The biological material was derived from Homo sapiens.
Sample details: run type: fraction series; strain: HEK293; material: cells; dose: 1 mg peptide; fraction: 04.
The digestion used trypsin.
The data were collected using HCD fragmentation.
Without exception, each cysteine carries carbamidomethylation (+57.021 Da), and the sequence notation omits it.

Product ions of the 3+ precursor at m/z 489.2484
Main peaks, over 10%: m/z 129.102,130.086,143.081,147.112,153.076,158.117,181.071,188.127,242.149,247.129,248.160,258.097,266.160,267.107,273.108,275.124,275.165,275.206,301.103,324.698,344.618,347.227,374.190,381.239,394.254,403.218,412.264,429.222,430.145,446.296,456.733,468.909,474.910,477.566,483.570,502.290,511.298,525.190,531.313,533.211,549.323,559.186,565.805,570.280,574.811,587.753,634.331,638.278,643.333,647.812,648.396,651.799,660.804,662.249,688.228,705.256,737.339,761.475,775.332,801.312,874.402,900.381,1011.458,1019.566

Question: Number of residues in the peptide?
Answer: Residues: 11.

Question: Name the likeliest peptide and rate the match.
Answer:
  [+43.0058]-HHEEEIVHHKK: 90%

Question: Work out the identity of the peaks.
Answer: 483.570 -> precursor-NH3+++ | 129.102 -> y1-H2O | 549.323 -> y4 | 412.264 -> y3 | 643.333 -> y10++ | 147.112 -> y1 | 130.086 -> y1-NH3 | 648.396 -> y5 | 153.076 -> a1 | 181.071 -> b1 | 705.256 -> b5 | 275.165 -> y4++ | 275.206 -> y2 | 651.799 -> b10-NH3++ | 403.218 -> internal HHK | 429.222 -> y10+++ | 525.190 -> internal HEEE | 324.698 -> y5++ | 634.331 -> y10-H2O++ | 374.190 -> internal VHH | 531.313 -> y4-H2O | 394.254 -> y3-H2O | 381.239 -> y6++ | 1019.566 -> y8 | 761.475 -> y6 | 565.805 -> y9-H2O++